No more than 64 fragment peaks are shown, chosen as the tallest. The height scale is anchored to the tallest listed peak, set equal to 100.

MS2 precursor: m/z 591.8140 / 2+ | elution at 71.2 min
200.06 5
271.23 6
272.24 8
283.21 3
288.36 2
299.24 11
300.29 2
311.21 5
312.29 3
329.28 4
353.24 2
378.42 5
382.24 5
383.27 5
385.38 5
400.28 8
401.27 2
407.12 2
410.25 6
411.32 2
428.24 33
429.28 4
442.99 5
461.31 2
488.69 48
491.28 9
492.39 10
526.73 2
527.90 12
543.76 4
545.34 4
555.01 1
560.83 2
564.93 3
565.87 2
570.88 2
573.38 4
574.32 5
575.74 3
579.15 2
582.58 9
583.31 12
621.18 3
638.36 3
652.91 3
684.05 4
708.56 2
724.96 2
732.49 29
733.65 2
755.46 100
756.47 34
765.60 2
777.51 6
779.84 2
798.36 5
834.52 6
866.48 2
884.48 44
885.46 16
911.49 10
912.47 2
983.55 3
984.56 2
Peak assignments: 272.24 -> y2, 385.38 -> y3, 545.34 -> y4, 755.46 -> y6, 378.42 -> y6²⁺, 884.48 -> y7, 983.55 -> y8, 492.39 -> y8²⁺, 527.90 -> y9²⁺, 200.06 -> b3, 299.24 -> b4, 428.24 -> b5, 638.36 -> b7, 798.36 -> b8, 911.49 -> b9, 410.25 -> b5-H2O, 271.23 -> a4, 400.28 -> a5, 582.58 -> p-H2O²⁺, 411.32 -> b5-H2O isotope, 429.28 -> b5 isotope, 756.47 -> y6 isotope, 885.46 -> y7 isotope, 912.47 -> b9 isotope, 984.56 -> y8 isotope
Leading candidate: GAAVEPLC(+57.02)LPR (90%)
Modified residues: carbamidomethylation on C8 | Theoretical neutral mass: 1181.6227 Da | Bond coverage: 7 of 10 | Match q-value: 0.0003

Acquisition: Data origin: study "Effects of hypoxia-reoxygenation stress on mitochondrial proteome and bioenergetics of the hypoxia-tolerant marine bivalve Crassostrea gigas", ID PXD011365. Sample organism: Magallana gigas. Sample conditions: material: gill mitochondria; extract: phosphoprotein-enriched mitochondrial proteins. The proteins underwent trypsin digestion. The technique used to fragment the peptides was CID. Fragment masses are of low resolution, good to about 0.5 m/z.